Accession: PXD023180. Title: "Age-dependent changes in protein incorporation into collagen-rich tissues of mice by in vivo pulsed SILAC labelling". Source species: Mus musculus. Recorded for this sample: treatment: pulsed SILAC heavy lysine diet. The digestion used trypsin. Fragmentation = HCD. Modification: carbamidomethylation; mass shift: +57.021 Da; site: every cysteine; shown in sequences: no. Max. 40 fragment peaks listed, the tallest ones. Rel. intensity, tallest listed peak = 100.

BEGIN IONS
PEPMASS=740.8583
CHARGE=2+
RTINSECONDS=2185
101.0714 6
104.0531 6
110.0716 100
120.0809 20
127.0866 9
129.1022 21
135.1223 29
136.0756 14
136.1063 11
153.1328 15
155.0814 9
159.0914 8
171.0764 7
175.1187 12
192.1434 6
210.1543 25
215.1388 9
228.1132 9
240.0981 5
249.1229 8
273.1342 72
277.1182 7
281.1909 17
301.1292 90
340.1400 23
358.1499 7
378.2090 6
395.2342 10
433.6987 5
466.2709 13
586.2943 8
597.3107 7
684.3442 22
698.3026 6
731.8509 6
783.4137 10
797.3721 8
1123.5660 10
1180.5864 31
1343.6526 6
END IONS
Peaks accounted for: 153.13 y1 | 210.15 y2 | 281.19 y3 | 395.23 y4 | 466.27 y5 | 597.31 y6 | 684.34 y7 | 783.41 y8 | 1123.57 y11 | 1180.59 y12 | 1343.65 y13 | 301.13 b2 | 358.15 b3 | 698.30 b6 | 797.37 b7 | 135.12 y1-H2O | 136.11 y1-NH3 | 192.14 y2-H2O | 378.21 y4-NH3 | 340.14 b3-H2O | 433.70 b8-H2O++ | 273.13 a2 | 731.85 parent-H2O++ | 127.09 internal-GP-CO | 155.08 internal-GP | 104.05 immonium M | 110.07 immonium H | 136.08 immonium Y | 159.09 immonium W
Assignment: HYGPGWVSMANAGK[Label:13C(6)]
Confidence: almost certain, 99%
Mods: a heavy SILAC label on K14; Monoisotopic mass: 1479.7024 Da; Explained intensity: 84%; Bond coverage: 11 of 13; Source protein: Peptidyl-prolyl cis-trans isomerase B (Ppib, P24369); Protein positions: 132-145; Species: Mus musculus; Residues the ladder does not order: P4-W6